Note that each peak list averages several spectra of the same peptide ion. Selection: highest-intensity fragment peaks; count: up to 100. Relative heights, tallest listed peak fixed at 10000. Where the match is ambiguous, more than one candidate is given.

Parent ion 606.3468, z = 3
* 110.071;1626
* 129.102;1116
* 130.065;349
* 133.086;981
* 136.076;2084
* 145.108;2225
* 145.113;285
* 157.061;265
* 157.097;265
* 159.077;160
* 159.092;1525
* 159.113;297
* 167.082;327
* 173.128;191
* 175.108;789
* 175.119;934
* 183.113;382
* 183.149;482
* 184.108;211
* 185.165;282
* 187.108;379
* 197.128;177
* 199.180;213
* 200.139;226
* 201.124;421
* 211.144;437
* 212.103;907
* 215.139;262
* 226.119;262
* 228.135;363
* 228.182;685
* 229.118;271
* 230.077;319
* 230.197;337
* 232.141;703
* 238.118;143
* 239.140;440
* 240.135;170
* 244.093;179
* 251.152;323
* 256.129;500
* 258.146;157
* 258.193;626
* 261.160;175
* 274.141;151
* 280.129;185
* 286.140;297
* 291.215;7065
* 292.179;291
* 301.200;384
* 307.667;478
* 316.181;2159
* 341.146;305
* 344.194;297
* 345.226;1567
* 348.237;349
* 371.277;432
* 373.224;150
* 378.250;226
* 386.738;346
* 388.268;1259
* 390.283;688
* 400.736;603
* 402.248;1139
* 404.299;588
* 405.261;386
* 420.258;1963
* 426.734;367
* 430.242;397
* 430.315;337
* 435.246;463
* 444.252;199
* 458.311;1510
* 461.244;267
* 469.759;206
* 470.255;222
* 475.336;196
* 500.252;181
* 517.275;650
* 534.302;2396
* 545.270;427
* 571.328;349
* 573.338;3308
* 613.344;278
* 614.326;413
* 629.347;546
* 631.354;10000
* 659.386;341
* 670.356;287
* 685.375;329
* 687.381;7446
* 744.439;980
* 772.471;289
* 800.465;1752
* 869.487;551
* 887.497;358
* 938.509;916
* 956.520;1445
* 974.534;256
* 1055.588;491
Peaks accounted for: 291.22: y1 +K(itraq4); 420.26: y2 +E; 534.30: y3 +N; 631.35: y4 +P; 316.18: y4 2+; 744.44: y5 +I; 232.14: b1 +(itraq4)-S; 345.23: b2 +I; 458.31: b3 +L; 573.34: b4 +D; 687.38: b5 +N; 800.47: b6 +I; 887.50: b7 +S; 974.53: b8 +S; 402.25: y2-H2O; 517.28: y3-NH3; 613.34: y4-H2O; 614.33: y4-NH3; 307.67: y4-NH3 2+; 670.36: b5-NH3; 869.49: b7-H2O; 956.52: b8-H2O; 1055.59: b9-H2O; 430.32: a3; 659.39: a5; 772.47: a6; 159.11: int(SV-CO); 173.13: int(IS-CO); 183.11: int(IS-H2O); 183.15: int(IP-CO); 184.11: int(PN-CO); 187.11: int(SV); 200.14: int(NI-CO); 201.12: int(IS); 211.14: int(IP); 212.10: int(PN); 228.14: int(NI); 229.12: int(LD); 230.08: int(DN); 244.09: int(NE); 256.13: int(SSV-H2O); 274.14: int(SSV); 341.15: int(PNE); 145.11: intact tag
Rank 1: (itraq4)-SILDNISSVIPNEK(itraq4)
Probability correct: 0.99
Other possibilities: none close
Mods: an iTRAQ 4-plex tag on the N-terminus and an iTRAQ 4-plex tag on K14
Formula: C74[13C]6H137N19[15N]2O26
Intensity explained: 68%
Residues the ladder does not order: none

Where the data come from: organism=Plasmodium falciparum. The technique used to fragment the peptides was HCD.